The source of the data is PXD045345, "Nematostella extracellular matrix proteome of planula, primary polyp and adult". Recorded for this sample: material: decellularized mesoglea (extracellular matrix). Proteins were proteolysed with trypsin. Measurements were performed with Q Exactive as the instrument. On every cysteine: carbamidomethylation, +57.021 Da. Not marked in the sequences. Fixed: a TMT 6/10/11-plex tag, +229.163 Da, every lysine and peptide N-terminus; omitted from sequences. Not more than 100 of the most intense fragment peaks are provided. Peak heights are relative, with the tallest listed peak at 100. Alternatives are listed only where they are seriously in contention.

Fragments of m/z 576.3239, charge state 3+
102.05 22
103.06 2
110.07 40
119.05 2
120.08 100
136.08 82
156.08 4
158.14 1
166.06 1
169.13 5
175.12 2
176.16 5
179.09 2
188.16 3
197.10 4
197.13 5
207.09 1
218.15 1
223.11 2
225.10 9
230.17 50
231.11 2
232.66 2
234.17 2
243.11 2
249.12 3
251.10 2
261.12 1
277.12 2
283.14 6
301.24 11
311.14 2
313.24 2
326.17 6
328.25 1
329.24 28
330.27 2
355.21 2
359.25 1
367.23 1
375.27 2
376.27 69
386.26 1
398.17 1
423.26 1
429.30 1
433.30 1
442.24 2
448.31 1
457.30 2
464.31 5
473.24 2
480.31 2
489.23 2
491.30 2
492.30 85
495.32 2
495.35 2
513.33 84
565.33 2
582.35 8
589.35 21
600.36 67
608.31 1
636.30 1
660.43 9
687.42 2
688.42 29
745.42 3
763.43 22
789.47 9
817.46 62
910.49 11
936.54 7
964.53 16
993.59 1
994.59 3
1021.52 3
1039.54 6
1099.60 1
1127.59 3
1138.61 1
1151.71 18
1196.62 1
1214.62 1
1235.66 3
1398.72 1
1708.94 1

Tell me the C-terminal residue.
K = lysine.

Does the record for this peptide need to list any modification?
No, none to report.

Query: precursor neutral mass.
A neutral mass of 1725.950 Da follows from (m/z − 1.00728) × 3.

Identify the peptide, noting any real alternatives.
VYPVEFYSHK, 99%

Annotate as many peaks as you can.
102.05 = immonium E, 110.07 = immonium H, 120.08 = immonium F, 136.08 = immonium Y, 169.13 = PV-28 internal, 197.10 = SH-28 internal, 197.13 = PV internal, 207.09 = SH-18 internal, 223.11 = YS-28 internal, 225.10 = SH internal, 230.17 = whole tag, 249.12 = EF-28 internal, 251.10 = YS internal, 261.12 = YP internal, 277.12 = EF internal, 283.14 = FY-28 internal, 301.24 = a1, 311.14 = FY internal, 326.17 = PVE internal, 329.24 = b1, 359.25 = y1-17, 376.27 = y1, 398.17 = FYS internal, 464.31 = a2, 473.24 = PVEF internal, 489.23 = YPVE internal, 492.30 = b2, 495.32 = y2-18, 513.33 = y2, 582.35 = y3-18, 589.35 = b3, 600.36 = y3, 636.30 = PVEFY internal, 660.43 = a4, 688.42 = b4, 745.42 = y4-18, 763.43 = y4, 789.47 = a5, 817.46 = b5, 910.49 = y5, 936.54 = a6, 964.53 = b6, 1021.52 = y6-18, 1039.54 = y6, 1099.60 = a7, 1127.59 = b7, 1138.61 = y7, 1196.62 = b8-18, 1214.62 = b8, 1235.66 = y8, 1398.72 = y9